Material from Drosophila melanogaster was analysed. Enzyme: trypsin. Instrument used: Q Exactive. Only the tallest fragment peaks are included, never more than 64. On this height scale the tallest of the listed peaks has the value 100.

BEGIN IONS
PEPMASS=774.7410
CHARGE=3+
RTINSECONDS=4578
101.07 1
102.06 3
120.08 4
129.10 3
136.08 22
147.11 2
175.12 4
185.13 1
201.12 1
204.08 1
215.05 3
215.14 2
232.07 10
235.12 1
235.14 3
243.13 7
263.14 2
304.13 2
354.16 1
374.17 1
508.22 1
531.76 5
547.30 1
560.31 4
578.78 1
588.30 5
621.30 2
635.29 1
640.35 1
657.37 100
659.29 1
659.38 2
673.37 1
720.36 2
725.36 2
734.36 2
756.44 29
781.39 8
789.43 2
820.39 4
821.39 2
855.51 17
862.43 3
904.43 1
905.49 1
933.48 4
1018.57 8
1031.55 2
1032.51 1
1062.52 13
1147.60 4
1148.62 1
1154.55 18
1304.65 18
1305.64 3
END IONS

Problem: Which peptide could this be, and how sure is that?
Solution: GTDPHIAQIELEYVVPGSQLR (high)

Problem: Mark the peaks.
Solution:
  101.07 immonium Q
  102.06 immonium E
  136.08 immonium Y
  175.12 y1
  185.13 internal-IA
  215.14 internal-IE-CO
  235.12 internal-PH
  235.14 internal-YV-CO
  243.13 internal-IE
  263.14 internal-YV
  508.22 b5
  531.76 b10++
  547.30 internal-PHIAQ
  560.31 y5
  588.30 b11++
  621.30 b6
  640.35 y6-NH3
  657.37 y6
  725.36 b13-H2O++
  734.36 b13++
  756.44 y7
  820.39 b8
  855.51 y8
  905.49 a9
  933.48 b9
  1018.57 y9
  1062.52 b10
  1147.60 y10
  1304.65 b12

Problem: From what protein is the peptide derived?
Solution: AT04406p (CG6471, Q8IHG3), residues 321 to 341.

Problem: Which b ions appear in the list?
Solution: b5, b6, b8, b9, b10, b11, b12 and b13.